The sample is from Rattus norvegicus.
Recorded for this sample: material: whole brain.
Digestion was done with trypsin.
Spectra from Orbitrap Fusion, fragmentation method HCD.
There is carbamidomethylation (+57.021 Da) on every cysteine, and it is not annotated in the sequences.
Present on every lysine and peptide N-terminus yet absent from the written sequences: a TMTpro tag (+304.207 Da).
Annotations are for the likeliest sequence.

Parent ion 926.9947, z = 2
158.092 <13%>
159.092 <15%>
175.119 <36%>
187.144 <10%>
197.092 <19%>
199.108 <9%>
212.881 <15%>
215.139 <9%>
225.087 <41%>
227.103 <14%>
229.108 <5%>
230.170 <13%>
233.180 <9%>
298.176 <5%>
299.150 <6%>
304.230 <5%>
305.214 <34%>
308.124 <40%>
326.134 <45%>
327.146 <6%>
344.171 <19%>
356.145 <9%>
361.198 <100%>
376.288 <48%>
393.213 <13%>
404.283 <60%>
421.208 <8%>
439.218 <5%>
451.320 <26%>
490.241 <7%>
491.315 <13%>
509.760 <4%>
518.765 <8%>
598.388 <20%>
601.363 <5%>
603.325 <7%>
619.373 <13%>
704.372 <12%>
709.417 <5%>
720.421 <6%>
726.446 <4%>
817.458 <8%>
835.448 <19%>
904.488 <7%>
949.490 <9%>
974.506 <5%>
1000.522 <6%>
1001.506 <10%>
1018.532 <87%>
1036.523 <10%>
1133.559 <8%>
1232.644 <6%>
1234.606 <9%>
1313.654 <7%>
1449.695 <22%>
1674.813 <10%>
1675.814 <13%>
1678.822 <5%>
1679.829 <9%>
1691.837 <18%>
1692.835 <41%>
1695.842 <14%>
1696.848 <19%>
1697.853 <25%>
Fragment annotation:
175.119 → y1
361.198 → y2
490.241 → y3
603.325 → y4
704.372 → y5
817.458 → y6
904.488 → y7
1018.532 → y8
1133.559 → y9
1234.606 → y10
1449.695 → y12
404.283 → b1
491.315 → b2
619.373 → b3
720.421 → b4
835.448 → b5
949.490 → b6
1036.523 → b7
158.092 → y1-NH3
344.171 → y2-NH3
1000.522 → y8-H2O
1001.506 → y8-NH3
601.363 → b3-H2O
1232.644 → b9-H2O
376.288 → a1
187.144 → IT-CO internal
215.139 → IT internal
159.092 → imm(W)
305.214 → cleaved tag
Peptide call: VSQTDNSITLEWR, fairly high, 90%
Elemental formula: C74[13C]7H130N20[15N]2O27 | Monoisotopic mass: 1851.9651 Da | Precursor mass error: +5.2 ppm | Neutral mass: 1851.975 Da | Order taken from the database: none